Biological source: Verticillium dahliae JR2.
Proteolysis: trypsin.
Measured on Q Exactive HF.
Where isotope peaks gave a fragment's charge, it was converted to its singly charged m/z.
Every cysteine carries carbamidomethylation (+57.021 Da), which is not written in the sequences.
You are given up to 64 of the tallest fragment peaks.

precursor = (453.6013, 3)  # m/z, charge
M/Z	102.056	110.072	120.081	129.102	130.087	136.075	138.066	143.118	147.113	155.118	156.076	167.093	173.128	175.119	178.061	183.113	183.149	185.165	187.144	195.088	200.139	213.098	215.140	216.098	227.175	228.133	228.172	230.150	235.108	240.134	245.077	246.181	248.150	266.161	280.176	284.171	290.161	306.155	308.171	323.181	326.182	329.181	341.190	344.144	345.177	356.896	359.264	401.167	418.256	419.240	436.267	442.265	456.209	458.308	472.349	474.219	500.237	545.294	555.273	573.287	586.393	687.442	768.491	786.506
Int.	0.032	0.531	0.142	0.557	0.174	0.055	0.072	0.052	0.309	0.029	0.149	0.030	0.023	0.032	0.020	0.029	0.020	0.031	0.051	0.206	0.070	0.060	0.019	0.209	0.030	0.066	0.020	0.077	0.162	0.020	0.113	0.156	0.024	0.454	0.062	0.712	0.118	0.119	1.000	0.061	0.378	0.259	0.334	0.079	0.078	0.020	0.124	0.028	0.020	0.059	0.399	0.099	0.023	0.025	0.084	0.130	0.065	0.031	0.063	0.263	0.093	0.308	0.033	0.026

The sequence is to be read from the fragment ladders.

The uncharged mass of the precursor at m/z 453.6013 (3+) is 1357.782 Da.

y ions, from the C-terminus, starting at water plus a proton (19.018):
y1 147.113: +128.095 = K
y2 246.181: +99.068 = V
y3 359.264: +113.083 = L/I
y4 472.349: +113.085 = L/I
y5 586.393: +114.044 = N
y6 687.442: +101.049 = T
y7 786.506: +99.064 = V
Beyond the last y ion, up to the whole peptide (MH+): 572.28 = a gap, left open

b ions read from the N-terminal end; the starting point is a proton (1.007):
b2 230.150: +229.143 = possibly K + T
b3 345.177: +115.027 = D
b4 474.219: +129.042 = E
b5 573.287: +99.068 = V

These steps get as far as [229.143]DEVVTNLLVK, leaving the gaps open. L stands for leucine or isoleucine, which have the same mass.

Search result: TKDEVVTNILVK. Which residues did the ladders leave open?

229.143: TK, 229.143 by calculation
The whole peptide comes to 1357.782 Da, against 1357.782 measured.

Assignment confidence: high, 99%
Ions assigned: imm(E) (102.056) | y1-H2O (129.102) | y1-NH3 (130.087) | y1 (147.113) | y2-H2O (228.172) | b2 (230.150) | y2 (246.181) | internal-TNI (329.181) | internal-DEV (344.144) | b3 (345.177) | y3 (359.264) | internal-TNIL (442.265) | b4-H2O (456.209) | y4 (472.349) | b4 (474.219) | a5 (545.294) | b5-H2O (555.273) | b5 (573.287) | y5 (586.393) | y6 (687.442) | y7-H2O (768.491) | y7 (786.506)